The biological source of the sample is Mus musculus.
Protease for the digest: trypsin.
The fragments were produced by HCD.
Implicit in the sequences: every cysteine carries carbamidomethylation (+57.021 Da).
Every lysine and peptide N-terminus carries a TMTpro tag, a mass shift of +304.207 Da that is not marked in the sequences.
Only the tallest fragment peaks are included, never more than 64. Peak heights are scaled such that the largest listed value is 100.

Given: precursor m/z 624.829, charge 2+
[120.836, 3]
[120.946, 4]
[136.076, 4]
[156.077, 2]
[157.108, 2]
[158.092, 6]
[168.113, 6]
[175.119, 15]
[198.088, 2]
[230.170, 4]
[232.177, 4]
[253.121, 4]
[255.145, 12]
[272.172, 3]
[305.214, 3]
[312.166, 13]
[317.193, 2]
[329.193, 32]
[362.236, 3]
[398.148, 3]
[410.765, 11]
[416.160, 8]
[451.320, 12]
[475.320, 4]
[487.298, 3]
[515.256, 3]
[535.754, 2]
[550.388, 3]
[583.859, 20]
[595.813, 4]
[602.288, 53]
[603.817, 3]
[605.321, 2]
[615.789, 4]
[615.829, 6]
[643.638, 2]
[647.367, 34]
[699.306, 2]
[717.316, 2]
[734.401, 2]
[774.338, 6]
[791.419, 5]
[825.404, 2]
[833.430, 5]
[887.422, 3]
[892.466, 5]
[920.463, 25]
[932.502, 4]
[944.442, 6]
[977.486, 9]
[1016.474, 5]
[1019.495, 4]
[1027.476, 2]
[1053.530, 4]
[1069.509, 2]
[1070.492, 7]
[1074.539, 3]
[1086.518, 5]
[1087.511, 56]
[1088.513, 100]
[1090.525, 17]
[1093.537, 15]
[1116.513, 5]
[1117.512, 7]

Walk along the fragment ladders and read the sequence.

The precursor ion at m/z 624.829 carries charge 2+, so its neutral mass is 1247.643 Da.

The y series is read from the C-terminus and starts from water plus a proton (19.018):
y1 175.119: +156.101 = R
y2 272.172: +97.053 = P
y3 329.193: +57.021 = G
y(n) 515.256: +186.063 = possibly W, or A + D, or E + G
y(n) 602.288: +87.032 = S
y(n) 717.316: +115.028 = D
y(n) 774.338: +57.022 = G
y(n) 887.422: +113.084 = L/I
Spacing between the final y ion and MH+: 361.23 = G with the terminal +304.21

Take a proton (1.007) as the start and read the b series from the N-terminus:
b1 362.236: +361.229 = G with the terminal +304.21
b2 475.320: +113.084 = L/I
b4 647.367: +172.047 = possibly D + G
b5 734.401: +87.034 = S
b6 791.419: +57.018 = G
b7 920.463: +129.044 = E
b8 977.486: +57.023 = G
b9 1074.539: +97.053 = P
The last b ion falls 156.10 short of MH+ minus water, which corresponds to R

The peptide that matches is GLGDSGEGPR, with a calculated mass of 1247.643 Da. These steps cannot tell L from I.

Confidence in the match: high, 99%
Ions assigned: y1-H2O 157.108, y1-NH3 158.092, y1 175.119, y2-NH3 255.145, y2 272.172, intact tag 305.214, y3-NH3 312.166, y3 329.193, b1 362.236, b2 475.320, y5 515.256, y6 602.288, p-H2O^2 615.829, b4 647.367, y7-H2O 699.306, y7 717.316, b5 734.401, y8 774.338, b6 791.419, y9 887.422, a7 892.466, b7 920.463, b8 977.486, b9 1074.539